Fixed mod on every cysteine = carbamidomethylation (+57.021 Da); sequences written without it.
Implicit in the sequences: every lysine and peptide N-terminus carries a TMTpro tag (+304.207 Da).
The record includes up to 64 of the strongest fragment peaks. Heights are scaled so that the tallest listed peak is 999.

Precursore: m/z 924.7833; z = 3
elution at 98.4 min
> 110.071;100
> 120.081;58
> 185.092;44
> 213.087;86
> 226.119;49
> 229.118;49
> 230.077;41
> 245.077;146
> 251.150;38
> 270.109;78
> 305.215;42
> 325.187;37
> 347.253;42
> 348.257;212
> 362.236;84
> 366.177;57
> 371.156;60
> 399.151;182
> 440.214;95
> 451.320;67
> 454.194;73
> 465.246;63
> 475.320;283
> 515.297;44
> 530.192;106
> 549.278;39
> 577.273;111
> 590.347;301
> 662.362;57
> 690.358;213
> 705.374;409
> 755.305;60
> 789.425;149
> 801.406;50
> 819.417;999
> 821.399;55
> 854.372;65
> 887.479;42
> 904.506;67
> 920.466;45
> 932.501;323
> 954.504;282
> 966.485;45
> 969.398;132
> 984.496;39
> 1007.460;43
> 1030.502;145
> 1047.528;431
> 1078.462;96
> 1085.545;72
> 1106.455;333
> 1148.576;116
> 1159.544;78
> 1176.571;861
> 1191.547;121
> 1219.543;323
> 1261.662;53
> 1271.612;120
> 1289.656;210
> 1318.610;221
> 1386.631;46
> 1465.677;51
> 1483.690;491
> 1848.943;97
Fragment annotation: y4 = 515.297; y8 = 954.504; y9 +M = 1085.545; y11 +GE = 1271.612; y12 +D = 1386.631; y13 +P = 1483.690; b1 +G = 362.236; b2 +I = 475.320; b3 +D = 590.347; b4 +D = 705.374; b5 +N = 819.417; b6 +L = 932.501; b7 +D = 1047.528; b8 +E = 1176.571; b9 +I = 1289.656; y13-18 = 1465.677; b5-18 = 801.406; b7-17 = 1030.502; b8-17 = 1159.544; a6 = 904.506; a8 = 1148.576; a9 = 1261.662; PD-28 internal = 185.092; PD internal = 213.087; PQ internal = 226.119; ID internal = 229.118; DN internal = 230.077; DE internal = 245.077; HL internal = 251.150; PDG internal = 270.109; PQV internal = 325.187; DHL internal = 366.177; PDGE internal = 399.151; PQVD internal = 440.214; VDHL internal = 465.246; PDGEM internal = 530.192; PQVDH internal = 577.273; PQVDHL internal = 690.358; imm H = 110.071; imm F = 120.081; cleaved tag = 305.215
Candidate: GIDDNLDEIPDGEMPQVDHLVF (confident)
Error: -0.1 ppm
Explained intensity: 75%
Backbone bonds with an ion: 14 of 21
Protein: SEC23-interacting protein (Sec23ip, A6IA18)
Organism: Rattus norvegicus
Measured neutral mass: 2771.328 Da
Termini: one end was not made by the enzyme

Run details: Sample: Rattus norvegicus. Sample details: material: hippocampus; time: aged (70 weeks old at start); tmt mix: ethanol gavage and water gavage rats; fraction: 8. Digest: trypsin. These spectra were measured on Q Exactive HF.